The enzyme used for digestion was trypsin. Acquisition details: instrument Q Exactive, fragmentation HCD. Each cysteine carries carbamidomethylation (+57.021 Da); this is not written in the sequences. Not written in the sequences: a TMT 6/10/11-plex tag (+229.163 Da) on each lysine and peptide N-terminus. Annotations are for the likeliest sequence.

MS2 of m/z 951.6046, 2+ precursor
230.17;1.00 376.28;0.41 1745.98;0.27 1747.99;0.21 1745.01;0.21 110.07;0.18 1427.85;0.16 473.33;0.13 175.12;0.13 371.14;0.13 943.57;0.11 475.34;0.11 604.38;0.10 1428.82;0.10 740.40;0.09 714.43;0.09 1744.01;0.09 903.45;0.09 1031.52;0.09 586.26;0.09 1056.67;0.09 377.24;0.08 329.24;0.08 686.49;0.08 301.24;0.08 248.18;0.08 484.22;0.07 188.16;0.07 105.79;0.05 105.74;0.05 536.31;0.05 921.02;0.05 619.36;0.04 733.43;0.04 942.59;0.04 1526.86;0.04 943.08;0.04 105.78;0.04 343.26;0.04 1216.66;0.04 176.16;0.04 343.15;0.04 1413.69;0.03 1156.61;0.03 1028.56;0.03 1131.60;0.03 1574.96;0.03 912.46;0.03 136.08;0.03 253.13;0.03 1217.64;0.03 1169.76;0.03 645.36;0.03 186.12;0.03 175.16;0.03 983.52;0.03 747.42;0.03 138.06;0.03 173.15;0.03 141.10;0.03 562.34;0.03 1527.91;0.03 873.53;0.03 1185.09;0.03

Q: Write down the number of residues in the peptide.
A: Length: 10 residues.

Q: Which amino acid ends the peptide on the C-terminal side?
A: It is lysine (K).

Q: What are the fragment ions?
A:
ion	m/z
y1 +K	376.28
y2 +V	475.34
y3 +E	604.38
y4 +E	733.43
b1 +V	329.24
b2 +K	686.49
b5 +QEL	1056.67
b6 +L	1169.76
b8 +EE	1427.85
b8^2	714.43
y7-NH3^2	536.31
a1	301.24
precursor-H2O^2	942.59
precursor-NH3^2	943.08
cleaved tag	230.17

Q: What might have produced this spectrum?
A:
- VKQELLEEVK (0.99)

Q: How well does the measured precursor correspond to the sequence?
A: Theoretical m/z = 951.5976, thus error = +7.4 ppm.

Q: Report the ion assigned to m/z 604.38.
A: The peak at m/z 604.38 is the ion y3, which here means the last 3 residues (EVK), charge 1+.